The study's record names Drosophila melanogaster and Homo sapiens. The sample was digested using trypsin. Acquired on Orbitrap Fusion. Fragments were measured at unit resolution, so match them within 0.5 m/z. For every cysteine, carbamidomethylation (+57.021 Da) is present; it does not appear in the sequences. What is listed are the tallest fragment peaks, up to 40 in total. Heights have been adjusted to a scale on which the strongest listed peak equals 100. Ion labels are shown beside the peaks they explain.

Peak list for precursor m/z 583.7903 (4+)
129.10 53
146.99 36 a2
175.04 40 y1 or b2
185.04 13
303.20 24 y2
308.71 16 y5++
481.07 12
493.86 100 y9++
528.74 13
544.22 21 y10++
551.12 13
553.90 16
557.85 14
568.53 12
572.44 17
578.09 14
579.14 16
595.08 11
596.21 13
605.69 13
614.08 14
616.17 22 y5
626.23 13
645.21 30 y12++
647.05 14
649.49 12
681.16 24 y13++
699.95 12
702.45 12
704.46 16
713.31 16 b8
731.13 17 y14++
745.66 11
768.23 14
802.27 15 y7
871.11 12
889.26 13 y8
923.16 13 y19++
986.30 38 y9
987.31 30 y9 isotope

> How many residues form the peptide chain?
24 amino acid residues.

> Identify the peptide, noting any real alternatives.
SSNAKPGATGTATTTPSGEPTDKR (prob. 99%)